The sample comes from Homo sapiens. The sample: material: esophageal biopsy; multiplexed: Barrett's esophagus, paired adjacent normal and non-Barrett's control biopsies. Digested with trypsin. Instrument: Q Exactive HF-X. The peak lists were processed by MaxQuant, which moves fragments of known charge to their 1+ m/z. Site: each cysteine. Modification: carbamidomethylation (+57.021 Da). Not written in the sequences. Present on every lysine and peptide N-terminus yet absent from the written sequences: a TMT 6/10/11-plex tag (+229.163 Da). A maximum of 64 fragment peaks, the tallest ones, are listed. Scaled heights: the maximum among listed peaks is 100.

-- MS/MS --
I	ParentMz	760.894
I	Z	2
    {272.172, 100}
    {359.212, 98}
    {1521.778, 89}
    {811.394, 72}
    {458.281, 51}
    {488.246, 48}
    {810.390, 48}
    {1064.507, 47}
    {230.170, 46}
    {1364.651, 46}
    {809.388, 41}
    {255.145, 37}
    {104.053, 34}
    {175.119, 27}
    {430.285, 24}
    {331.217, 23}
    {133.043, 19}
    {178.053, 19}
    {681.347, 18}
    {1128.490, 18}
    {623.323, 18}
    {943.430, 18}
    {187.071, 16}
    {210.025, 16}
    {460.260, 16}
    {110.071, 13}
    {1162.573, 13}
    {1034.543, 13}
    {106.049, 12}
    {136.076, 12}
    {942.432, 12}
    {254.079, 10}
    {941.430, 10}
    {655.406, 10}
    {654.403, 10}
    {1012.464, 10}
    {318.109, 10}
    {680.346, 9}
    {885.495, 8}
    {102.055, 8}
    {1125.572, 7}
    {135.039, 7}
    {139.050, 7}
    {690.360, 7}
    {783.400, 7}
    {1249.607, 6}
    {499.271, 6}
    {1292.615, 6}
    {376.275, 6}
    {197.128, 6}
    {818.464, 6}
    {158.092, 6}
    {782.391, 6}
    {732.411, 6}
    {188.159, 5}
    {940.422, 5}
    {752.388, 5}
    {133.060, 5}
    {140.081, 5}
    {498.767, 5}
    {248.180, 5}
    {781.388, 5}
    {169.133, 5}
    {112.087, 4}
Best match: EVPVYTDSEPR (confidence 99%)
Modified residues: only the fixed ones
Explained intensity: 40%
Bond coverage: 6 of 10
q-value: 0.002
Species: Homo sapiens
Precursor neutral mass: 1519.773 Da
Annotated peaks: y_1 +R 175.119; y_2 +P 272.172; y_4 +SE 488.246; y_10 1162.573; b_1 +E 359.212; b_2 +V 458.281; b_4 +PV 654.403; b_9 1249.607; y_1-NH3 158.092; y_2-NH3 255.145; a_1 331.217; a_2 430.285; imm(E) 102.055; imm(R-NH3) 112.087; imm(Y) 136.076; whole tag 230.170